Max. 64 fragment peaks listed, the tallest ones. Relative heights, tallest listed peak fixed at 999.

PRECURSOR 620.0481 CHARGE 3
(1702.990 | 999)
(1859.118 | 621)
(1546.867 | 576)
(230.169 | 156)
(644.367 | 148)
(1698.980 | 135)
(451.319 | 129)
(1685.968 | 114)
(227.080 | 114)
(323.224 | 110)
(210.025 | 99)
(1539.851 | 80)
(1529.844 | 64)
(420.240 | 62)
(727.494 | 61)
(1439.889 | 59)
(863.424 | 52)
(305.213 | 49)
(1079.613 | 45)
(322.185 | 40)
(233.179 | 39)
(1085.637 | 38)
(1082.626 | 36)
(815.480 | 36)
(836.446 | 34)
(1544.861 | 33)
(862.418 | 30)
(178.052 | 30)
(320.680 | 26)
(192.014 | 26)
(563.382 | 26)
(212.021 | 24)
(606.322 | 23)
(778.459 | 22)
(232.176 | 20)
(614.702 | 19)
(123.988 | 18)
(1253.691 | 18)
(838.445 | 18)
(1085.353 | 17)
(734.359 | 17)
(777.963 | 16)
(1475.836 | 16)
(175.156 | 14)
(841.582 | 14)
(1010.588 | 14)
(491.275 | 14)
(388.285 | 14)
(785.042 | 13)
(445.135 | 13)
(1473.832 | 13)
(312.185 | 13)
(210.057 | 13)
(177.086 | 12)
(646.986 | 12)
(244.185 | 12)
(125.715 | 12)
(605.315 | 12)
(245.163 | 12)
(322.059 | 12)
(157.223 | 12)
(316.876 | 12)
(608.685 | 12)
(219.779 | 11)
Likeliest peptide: [+304.2071]-DANEQLK[+304.2071]K[+304.2071]
Conf.: 90%
Could also be: none in contention
PTMs: a TMTpro tag on the N-terminus, a TMTpro tag on K7 and a TMTpro tag on K8
Molecular formula: C63[13C]21H143N15[15N]6O24
Calculated mass: 1857.1141 Da
Precursor mass error: +4.5 ppm
Matched intensity: 7%
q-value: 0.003
Order not shown by the fragments: L6-K7
Peak annotations:
mz,ion
305.21,cleaved tag
420.24,b1
451.32,y1
491.28,b2
605.32,b3
734.36,b4
862.42,b5

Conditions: The protease here was trypsin. Acquisition was done on Orbitrap Exploris 480. Where isotope peaks gave a fragment's charge, it was converted to its singly charged m/z.